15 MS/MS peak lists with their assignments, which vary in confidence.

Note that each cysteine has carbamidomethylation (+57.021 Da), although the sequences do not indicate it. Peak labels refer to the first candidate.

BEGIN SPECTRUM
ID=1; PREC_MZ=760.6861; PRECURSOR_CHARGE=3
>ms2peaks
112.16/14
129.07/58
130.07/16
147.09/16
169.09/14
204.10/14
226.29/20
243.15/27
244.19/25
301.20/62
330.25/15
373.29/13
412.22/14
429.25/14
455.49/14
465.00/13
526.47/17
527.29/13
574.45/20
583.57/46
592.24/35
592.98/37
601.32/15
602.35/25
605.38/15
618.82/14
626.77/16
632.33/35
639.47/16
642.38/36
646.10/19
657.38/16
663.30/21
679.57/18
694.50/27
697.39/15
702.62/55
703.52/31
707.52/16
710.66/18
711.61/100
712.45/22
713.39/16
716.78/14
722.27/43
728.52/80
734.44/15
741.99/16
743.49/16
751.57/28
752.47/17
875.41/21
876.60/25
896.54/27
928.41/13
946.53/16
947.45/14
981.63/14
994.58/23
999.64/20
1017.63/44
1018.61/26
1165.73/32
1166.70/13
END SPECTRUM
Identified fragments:
ion	m/z
p-H3PO4^3	728.52
y3	301.20
y1-H2O	129.07
y12-H3PO4^2 or y11^2	583.57
b11	1017.63
y6	642.38
y12^2	632.33
y9-H3PO4	896.54
y9	994.58
b9	875.41
b6	574.45
y1	147.09
b10	946.53
b7-H2O	657.38
b2-NH3	169.09
y4-H2O	412.22
y2	204.10
b20-H2O^2	981.63
b10-H2O	928.41
Matches:
1. KGEGTTTAEAAPATGS[Phospho]KPDEPGK (confidence 0.75)
2. KGEGTTTAEAAPAT[Phospho]GSKPDEPGK (confidence 0.25)
Organism: Homo sapiens

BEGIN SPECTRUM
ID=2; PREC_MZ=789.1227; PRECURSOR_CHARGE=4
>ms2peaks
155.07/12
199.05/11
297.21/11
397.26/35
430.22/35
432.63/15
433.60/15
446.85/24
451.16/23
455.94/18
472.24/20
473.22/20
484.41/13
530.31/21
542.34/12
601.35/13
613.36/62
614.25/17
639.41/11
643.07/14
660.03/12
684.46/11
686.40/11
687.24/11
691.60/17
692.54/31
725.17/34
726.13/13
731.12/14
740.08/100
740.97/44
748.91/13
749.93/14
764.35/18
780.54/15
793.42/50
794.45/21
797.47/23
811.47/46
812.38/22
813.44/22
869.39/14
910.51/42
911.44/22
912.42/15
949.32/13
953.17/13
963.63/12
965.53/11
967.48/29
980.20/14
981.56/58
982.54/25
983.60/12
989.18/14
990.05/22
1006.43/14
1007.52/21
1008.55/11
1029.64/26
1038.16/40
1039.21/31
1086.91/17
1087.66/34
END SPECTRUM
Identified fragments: -
Matches: no peptide assigned

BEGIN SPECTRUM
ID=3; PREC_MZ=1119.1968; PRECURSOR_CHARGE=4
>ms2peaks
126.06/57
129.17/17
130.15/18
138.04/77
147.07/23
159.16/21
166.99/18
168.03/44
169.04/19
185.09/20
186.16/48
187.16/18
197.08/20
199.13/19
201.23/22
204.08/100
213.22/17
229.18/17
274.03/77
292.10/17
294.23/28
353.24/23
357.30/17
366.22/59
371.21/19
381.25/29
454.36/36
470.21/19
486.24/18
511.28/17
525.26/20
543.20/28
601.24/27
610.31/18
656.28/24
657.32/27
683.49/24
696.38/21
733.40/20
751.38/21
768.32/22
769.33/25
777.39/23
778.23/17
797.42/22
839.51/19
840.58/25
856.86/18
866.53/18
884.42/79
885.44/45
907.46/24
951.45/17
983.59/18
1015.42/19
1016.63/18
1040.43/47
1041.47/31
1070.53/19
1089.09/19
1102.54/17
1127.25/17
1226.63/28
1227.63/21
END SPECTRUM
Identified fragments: -
Matches: unassigned

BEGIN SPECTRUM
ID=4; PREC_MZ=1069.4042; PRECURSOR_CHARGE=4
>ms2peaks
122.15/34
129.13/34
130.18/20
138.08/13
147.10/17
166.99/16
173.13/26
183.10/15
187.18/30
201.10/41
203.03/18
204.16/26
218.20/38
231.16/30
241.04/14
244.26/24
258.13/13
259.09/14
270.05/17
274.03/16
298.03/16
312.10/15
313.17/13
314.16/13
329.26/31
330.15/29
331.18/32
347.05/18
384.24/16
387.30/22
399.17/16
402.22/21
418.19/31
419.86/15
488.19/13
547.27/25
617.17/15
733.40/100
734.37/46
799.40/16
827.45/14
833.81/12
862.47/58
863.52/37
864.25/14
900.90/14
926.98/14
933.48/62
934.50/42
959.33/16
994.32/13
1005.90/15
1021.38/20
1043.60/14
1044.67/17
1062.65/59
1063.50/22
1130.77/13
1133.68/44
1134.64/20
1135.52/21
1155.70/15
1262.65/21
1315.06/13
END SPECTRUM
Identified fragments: -
Matches: unassigned

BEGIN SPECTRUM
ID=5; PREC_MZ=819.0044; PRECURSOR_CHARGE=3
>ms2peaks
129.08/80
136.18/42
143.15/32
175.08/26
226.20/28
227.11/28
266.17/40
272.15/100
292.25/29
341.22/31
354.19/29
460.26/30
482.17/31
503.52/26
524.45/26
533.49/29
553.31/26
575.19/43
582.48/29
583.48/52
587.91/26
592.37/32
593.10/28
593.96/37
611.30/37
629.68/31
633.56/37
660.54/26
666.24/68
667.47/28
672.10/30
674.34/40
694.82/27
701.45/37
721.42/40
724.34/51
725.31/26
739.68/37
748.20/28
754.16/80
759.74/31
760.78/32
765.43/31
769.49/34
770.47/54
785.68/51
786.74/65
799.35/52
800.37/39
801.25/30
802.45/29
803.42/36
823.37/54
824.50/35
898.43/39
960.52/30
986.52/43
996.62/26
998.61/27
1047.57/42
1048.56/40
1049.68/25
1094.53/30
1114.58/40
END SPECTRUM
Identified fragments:
ion	m/z
y2	272.15
p-H3PO4^3	786.74
b8	823.37
y7	799.35
b7	724.34
y8	898.43
b6	611.30
y18^3 or y7-H3PO4	701.45
b8+i	824.50
y3-H3PO4	341.22
b5	482.17
y10	1094.53
b3	354.19
y11-H3PO4^2	582.48
y1	175.08
y10-H3PO4	996.62
b7+i	725.31
b14^3	553.31
Matches:
1. TDHGAEIVY[Phospho]KS[Phospho]PVVSGDTS[Phospho]PR (confidence 0.50)
2. TDHGAEIVY[Phospho]KS[Phospho]PVVS[Phospho]GDTSPR (confidence 0.45)
Organism: Homo sapiens

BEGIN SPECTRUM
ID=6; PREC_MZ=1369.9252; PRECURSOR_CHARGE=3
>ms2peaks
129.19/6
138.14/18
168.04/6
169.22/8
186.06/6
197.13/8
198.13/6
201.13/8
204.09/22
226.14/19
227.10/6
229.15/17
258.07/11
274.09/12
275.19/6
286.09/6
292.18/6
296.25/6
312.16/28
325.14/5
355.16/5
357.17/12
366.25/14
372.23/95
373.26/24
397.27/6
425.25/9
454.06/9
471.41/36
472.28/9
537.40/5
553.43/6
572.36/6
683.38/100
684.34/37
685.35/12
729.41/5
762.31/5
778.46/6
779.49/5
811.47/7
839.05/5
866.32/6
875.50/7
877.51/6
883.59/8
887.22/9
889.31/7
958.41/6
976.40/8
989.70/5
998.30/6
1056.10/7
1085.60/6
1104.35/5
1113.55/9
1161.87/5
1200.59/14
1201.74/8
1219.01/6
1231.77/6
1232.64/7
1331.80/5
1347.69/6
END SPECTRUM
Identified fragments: -
Matches: no peptide assigned

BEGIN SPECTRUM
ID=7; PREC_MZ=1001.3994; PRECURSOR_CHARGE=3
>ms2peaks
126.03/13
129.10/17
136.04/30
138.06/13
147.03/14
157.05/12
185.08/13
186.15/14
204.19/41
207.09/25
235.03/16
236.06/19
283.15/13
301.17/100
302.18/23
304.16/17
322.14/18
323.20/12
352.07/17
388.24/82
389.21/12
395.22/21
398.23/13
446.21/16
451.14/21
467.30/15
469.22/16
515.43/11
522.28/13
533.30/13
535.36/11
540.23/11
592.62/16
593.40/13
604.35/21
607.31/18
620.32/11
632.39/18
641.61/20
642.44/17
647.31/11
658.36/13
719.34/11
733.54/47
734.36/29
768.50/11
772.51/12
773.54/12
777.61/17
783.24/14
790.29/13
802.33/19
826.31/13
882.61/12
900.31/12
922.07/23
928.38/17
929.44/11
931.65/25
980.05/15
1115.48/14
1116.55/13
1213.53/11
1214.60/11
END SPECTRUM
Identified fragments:
ion	m/z
y3	301.17
y4	388.24
y7	733.54
y2	204.19
imm Y	136.04
y17^2	931.65
a2	207.09
a5	604.35
b5	632.39
b3	322.14
y11^2	607.31
b3-H2O	304.16
y1-H2O	129.10
y15-H3PO4^2	777.61
y18^2	980.05
y2-H2O	186.15
y1	147.03
y11-H3PO4	1115.48
b7	790.29
y10	1116.55
y15^2	826.31
y4+i	389.21
y8	900.31
b14-H3PO4^2	719.34
b14^2	768.50
y5	535.36
y9^2	515.43
y11	1213.53
Matches:
1. AYSYFASSS[Phospho]PPLSPSS[Phospho]PSES[Phospho]PTFSPGK (confidence 0.60)
2. AYSYFASS[Phospho]SPPLSPSS[Phospho]PSES[Phospho]PTFSPGK (confidence 0.15)
3. AYSYFASSSPPLS[Phospho]PSS[Phospho]PSES[Phospho]PTFSPGK (confidence 0.15)
4. AYSYFAS[Phospho]SSPPLSPSS[Phospho]PSES[Phospho]PTFSPGK (confidence 0.10)
Organism: Homo sapiens

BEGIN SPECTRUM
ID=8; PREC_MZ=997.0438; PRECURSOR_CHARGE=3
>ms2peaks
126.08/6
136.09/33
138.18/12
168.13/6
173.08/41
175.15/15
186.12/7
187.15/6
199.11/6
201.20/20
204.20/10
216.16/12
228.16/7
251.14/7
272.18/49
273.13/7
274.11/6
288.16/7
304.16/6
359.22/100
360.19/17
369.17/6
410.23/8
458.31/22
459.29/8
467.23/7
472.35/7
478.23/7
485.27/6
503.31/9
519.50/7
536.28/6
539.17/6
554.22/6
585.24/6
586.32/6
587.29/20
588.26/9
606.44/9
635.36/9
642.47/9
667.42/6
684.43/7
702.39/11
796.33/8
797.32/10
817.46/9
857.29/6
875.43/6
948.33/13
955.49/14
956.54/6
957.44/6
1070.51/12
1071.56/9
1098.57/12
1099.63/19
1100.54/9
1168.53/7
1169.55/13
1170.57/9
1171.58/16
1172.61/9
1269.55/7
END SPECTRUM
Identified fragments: -
Matches: not identified

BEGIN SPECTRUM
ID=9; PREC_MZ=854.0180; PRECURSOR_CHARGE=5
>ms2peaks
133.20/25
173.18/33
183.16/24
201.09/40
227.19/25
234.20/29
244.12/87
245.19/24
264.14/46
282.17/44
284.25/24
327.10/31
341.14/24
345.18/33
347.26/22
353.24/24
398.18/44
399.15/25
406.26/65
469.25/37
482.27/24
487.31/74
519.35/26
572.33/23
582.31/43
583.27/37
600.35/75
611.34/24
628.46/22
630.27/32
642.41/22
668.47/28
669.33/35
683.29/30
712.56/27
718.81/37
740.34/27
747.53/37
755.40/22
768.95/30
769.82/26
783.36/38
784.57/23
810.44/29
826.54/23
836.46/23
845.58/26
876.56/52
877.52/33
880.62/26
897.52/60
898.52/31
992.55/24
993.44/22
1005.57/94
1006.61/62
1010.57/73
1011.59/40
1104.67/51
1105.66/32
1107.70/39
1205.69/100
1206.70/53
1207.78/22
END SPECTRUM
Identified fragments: -
Matches: not identified

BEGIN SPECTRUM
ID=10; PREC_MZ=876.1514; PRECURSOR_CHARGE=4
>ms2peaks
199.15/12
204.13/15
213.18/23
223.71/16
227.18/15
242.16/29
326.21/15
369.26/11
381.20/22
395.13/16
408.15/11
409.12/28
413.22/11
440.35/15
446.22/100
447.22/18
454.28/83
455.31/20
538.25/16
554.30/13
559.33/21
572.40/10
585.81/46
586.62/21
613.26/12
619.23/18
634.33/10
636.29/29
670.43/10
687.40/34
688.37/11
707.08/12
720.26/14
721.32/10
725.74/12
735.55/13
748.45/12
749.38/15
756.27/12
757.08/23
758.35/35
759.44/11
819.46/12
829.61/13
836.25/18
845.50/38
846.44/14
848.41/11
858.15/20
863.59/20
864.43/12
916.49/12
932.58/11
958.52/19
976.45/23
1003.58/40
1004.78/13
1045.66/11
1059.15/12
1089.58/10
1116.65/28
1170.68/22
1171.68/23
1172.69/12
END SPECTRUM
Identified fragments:
ion	m/z
y4	446.22
y11^2	585.81
y18^2	1003.58
y8	845.50
y7	758.35
y6	687.40
b2	242.16
y20^2	1116.65
b8	976.45
y11	1170.68
y5	559.33
b15-H3PO4^2	863.59
y9	958.52
b5	619.23
y4+i	447.22
y4^2	223.71
y8+i	846.44
b6	748.45
y7+i	759.44
y6+i	688.37
b9	1089.58
Matches:
1. LQYDVEDIIT[Phospho]PEPETS[Phospho]PPFPDLSAQLPSSR (confidence 0.80)
2. LQYDVEDIIT[Phospho]PEPET[Phospho]SPPFPDLSAQLPSSR (confidence 0.10)
3. LQYDVEDIITPEPET[Phospho]S[Phospho]PPFPDLSAQLPSSR (confidence 0.10)
Organism: Homo sapiens

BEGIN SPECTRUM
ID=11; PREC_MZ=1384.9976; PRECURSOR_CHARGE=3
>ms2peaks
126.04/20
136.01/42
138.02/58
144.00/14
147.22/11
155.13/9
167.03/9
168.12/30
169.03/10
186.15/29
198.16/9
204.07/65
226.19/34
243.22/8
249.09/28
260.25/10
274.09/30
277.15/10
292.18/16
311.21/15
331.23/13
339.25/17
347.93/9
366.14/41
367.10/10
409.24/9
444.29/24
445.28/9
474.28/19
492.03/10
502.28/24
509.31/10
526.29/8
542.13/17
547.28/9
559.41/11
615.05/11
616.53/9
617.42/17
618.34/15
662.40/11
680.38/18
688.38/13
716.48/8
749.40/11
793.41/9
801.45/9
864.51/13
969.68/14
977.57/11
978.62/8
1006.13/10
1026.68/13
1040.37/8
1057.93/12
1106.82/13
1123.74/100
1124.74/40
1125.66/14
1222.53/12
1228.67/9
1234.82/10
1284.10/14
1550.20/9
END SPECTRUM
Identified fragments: -
Matches: no peptide assigned

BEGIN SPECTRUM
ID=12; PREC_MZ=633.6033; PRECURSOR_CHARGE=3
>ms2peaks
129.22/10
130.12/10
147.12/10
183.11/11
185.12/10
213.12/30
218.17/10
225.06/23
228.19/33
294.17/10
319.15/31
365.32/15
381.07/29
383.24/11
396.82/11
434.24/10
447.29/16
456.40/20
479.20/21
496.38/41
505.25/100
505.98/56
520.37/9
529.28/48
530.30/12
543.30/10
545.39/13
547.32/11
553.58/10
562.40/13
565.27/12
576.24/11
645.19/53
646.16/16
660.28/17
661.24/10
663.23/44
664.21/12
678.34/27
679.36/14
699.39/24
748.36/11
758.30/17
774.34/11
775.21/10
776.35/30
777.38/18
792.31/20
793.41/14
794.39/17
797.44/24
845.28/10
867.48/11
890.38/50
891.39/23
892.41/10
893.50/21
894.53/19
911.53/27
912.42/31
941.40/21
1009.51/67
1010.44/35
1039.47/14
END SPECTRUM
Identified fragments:
ion	m/z
y9^2	505.25
y9	1009.51
b6-H2O	645.19
b8	890.38
y5	529.28
b6	663.23
y9-H2O^2	496.38
y9+i	1010.44
y8	912.42
y3	319.15
b7	776.35
b7-H3PO4 or y6-H2O	678.34
y9-H3PO4	911.53
y7-H3PO4	699.39
y7	797.44
b2	225.06
b8+i	891.39
b4	479.20
b15-H3PO4^2 or b8-H3PO4	792.31
b7+i	777.38
y14^2	794.39
b7-H2O	758.30
b6-H2O+i	646.16
y10^2	562.40
b6+i	664.21
y5+i	530.30
b6-H3PO4	565.27
b5	576.24
b8-H3PO4^2	396.82
a7	748.36
y1-NH3	130.12
y2	218.17
y1	147.12
b3-H2O	294.17
Matches:
1. SHSS[Phospho]PSLNPDTS[Phospho]PITAK (confidence 0.55)
2. SHS[Phospho]SPSLNPDTS[Phospho]PITAK (confidence 0.30)
Organism: Homo sapiens

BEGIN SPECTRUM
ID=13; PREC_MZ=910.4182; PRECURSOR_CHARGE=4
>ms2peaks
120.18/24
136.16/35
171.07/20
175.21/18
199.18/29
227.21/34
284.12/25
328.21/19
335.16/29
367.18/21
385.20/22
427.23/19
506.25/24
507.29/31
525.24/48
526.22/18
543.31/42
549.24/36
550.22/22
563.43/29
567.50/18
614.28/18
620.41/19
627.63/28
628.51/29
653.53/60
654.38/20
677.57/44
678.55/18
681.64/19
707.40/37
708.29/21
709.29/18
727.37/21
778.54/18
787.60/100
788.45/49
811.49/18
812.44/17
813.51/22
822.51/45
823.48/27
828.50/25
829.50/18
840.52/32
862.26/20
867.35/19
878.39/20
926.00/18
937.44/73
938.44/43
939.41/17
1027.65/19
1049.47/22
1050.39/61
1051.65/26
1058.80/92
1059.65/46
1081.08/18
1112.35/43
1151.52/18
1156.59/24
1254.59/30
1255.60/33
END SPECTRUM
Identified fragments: -
Matches: unidentified

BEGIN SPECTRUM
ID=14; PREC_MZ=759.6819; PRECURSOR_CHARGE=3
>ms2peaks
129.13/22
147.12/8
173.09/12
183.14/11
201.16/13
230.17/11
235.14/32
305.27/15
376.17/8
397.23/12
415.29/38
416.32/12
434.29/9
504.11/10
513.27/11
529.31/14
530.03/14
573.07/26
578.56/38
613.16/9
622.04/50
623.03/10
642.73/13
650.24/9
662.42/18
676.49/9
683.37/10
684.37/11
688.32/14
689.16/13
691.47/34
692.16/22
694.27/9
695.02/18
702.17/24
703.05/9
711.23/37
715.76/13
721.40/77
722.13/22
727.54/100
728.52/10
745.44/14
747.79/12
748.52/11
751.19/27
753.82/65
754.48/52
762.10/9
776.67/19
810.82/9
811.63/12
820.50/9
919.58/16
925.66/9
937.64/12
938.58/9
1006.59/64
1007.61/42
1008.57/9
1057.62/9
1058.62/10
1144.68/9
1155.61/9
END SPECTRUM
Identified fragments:
ion	m/z
p-H2O^3	753.82
b18-H2O^2	1006.59
y11^2	622.04
y11^3 or y12-H3PO4^3	415.29
y10^2	578.56
b19^3	711.23
y11-H3PO4^2	573.07
y1-H2O	129.13
y14^2	776.67
y3	305.27
y7-H3PO4	745.44
b2	201.16
a2	173.09
y2-H2O	230.17
b2-H2O	183.14
y9	1058.62
y4	434.29
y6	676.49
y17-H3PO4^2	925.66
y17^3	650.24
y10	1155.61
y11-H3PO4	1144.68
y1	147.12
Matches:
1. EAETKS[Phospho]PLVSPSKS[Phospho]LEEGTK (confidence 0.70)
2. EAETKS[Phospho]PLVSPS[Phospho]KSLEEGTK (confidence 0.15)
3. EAET[Phospho]KSPLVSPSKS[Phospho]LEEGTK (confidence 0.10)
Organism: Homo sapiens

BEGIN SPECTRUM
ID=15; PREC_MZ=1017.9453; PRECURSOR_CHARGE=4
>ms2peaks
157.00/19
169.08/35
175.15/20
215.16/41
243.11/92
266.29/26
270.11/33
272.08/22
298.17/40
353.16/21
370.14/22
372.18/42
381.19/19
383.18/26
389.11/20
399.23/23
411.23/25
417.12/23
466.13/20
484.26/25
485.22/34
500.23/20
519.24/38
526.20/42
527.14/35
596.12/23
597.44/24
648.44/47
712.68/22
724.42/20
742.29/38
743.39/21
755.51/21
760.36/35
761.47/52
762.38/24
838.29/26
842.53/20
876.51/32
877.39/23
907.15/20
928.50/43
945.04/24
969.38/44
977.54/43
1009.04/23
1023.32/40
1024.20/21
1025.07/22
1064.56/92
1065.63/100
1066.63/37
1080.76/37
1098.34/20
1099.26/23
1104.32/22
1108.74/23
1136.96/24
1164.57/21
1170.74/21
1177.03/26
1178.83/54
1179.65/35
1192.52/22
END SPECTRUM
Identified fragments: -
Matches: none found

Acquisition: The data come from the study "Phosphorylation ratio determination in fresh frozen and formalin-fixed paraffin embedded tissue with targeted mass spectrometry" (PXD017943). The material is from Homo sapiens. The study tests whether targeted parallel reaction monitoring (PRM) can determine phosphorylation ratios of selected phosphosites (AHNAK, CAMK2D, EIF4B, EGFR) in formalin-fixed paraffin-embedded (FFPE) tissue as well as in fresh frozen (FF) tissue. Normal brain and glioblastoma tissues were processed in parallel as FF and FFPE, with stable isotope labelled peptide spikes and repeated processing and injections to assess reproducibility. For these measurements the instrument was Orbitrap Fusion Lumos. Expect fragment mass errors of up to 0.5 m/z.